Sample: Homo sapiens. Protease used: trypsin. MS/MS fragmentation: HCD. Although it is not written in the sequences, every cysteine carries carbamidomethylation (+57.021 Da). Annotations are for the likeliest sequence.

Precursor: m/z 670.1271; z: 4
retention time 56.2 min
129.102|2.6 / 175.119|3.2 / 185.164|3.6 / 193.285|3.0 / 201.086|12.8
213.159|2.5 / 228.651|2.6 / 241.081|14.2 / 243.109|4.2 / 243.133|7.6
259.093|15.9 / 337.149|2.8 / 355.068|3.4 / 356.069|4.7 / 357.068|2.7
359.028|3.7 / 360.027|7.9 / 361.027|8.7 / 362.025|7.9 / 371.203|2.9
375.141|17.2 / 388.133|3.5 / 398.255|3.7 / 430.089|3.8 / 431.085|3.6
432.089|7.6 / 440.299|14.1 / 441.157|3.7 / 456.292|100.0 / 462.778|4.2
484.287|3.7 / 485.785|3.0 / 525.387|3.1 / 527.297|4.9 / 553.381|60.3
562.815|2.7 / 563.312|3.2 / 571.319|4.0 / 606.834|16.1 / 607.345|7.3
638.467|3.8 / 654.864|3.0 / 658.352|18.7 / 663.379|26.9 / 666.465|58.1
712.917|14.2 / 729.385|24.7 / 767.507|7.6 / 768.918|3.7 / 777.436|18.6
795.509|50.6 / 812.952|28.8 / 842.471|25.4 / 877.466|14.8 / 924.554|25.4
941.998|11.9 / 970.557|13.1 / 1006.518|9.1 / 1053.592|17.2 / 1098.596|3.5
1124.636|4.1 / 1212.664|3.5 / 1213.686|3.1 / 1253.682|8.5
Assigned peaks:
y1 +R: 175.119
y4 +PAL: 456.292
y4++: 228.651
y5 +D: 571.319
y6 +S: 658.352
y7 +A: 729.385
y8 +L: 842.471
y9 +K: 970.557
y9++: 485.785
y11 +NQ: 1212.664
y11++: 606.834
y12++ +I: 663.379
y13++ +V: 712.917
y14++ +E: 777.436
y15++ +A: 812.952
y16++ +E: 877.466
y17++ +E: 941.998
y18++ +E: 1006.518
b4: 440.299
b5 +L: 553.381
b6 +L: 666.465
b7 +E: 795.509
b7++: 398.255
b8 +E: 924.554
b8++: 462.778
b9 +E: 1053.592
b9++: 527.297
b10 +A: 1124.636
b10++: 562.815
b11 +E: 1253.682
y12-NH3++: 654.864
y14-NH3++: 768.918
a5: 525.387
a6: 638.467
a7: 767.507
LV-CO internal: 185.164
EA internal: 201.086
LV internal: 213.159
EE-H2O internal: 241.081
NQ internal: 243.109
LE internal: 243.133
EE internal: 259.093
NQK internal: 371.203
EEE internal: 388.133
INQK internal: 484.287
b10++ 13C: 563.312
Peptide: RLVALLEEEAEVINQKLASDPALR [99%]
Modified residues: none; Calculated mass: 2676.4810 Da; Explained intensity: 88%; Bonds covered: 17 of 23; Taxon: Homo sapiens; Precursor neutral mass: 2676.479 Da; Order not shown by the fragments: R1-A4, N14-Q15, P21-L23